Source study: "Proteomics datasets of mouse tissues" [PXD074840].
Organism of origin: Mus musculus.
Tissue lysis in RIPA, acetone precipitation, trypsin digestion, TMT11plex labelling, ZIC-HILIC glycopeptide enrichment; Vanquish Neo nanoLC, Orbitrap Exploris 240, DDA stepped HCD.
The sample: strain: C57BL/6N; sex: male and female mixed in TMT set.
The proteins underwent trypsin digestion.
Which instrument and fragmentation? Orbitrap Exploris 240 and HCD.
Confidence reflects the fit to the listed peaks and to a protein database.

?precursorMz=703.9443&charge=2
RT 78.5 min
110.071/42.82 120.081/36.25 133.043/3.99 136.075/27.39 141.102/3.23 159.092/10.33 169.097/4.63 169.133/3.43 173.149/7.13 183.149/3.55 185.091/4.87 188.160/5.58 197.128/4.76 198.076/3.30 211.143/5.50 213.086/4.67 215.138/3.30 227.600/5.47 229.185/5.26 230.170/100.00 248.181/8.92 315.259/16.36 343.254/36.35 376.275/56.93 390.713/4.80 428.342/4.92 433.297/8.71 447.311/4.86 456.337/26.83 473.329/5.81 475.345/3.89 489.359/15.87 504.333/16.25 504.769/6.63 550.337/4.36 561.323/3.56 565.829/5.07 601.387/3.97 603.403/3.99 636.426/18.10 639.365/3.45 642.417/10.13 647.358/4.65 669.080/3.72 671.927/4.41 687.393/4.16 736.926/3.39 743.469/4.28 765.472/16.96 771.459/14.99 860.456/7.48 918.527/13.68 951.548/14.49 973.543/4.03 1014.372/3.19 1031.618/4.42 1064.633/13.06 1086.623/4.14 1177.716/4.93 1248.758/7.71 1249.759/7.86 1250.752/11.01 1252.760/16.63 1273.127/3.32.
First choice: (tmt)-IIWQ(deam)FIK(tmt) 0.99
Mods: a TMT 6/10/11-plex tag on the N-terminus, deamidation on Q4 and a TMT 6/10/11-plex tag on K7 | Chemical formula: C65[13C]8H113N11[15N]2O14 | Calculated mass: 1405.8739 Da | Error: +0.1 ppm | Share of listed intensity explained: 57%
Fragment matches: imm F at 120.08 | imm W at 159.09 | tag ion at 230.17 | a1 at 315.26 | b1 at 343.25 | y1 at 376.28 | a2 at 428.34 | b2 at 456.34 | y2 at 489.36 | y3 at 636.43 | b3 at 642.42 | a4 at 743.47 | y4 at 765.47 | b4 at 771.46 | b5 at 918.53 | y5 at 951.55 | b6 at 1031.62 | y6 at 1064.63